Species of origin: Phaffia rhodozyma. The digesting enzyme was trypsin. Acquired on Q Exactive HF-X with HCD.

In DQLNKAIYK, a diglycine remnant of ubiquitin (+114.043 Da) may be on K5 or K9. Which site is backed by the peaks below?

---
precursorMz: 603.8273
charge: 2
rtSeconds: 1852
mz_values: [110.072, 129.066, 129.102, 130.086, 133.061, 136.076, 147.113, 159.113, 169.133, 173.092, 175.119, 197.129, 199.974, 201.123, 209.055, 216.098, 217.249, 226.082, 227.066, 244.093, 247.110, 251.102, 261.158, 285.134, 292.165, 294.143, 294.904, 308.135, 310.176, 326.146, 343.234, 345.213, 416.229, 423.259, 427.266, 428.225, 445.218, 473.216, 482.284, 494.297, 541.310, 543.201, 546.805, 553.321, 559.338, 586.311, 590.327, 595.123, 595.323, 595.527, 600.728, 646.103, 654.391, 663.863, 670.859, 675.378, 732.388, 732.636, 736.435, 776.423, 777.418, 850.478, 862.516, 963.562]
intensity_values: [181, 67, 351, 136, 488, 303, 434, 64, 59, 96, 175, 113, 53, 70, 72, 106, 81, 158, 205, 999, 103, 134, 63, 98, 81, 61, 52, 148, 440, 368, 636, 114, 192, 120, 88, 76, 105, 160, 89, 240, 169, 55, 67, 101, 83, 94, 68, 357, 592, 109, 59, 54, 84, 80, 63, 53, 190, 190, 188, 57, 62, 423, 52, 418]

For y1 at 147.113, y2 at 310.176 and y4 at 494.297, K5 gives a match and placement on K9 gives none. The peptide is DQLNK[+114.0429]AIYK; the site is K5.

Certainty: 0.99
Fragment ions: {"147.11": "y1", "310.18": "y2", "423.26": "y3", "494.30": "y4", "736.44": "y5", "850.48": "y6", "963.56": "y7", "482.28": "y7²⁺", "244.09": "b2", "129.10": "y1-H2O", "130.09": "y1-NH3", "292.17": "y2-H2O", "226.08": "b2-H2O", "227.07": "b2-NH3", "216.10": "a2", "427.27": "internal K[+114.0429]AI", "428.23": "internal NK[+114.0429]A", "541.31": "internal LNK[+114.0429]A", "590.33": "internal K[+114.0429]AIY", "136.08": "Imm-Y"}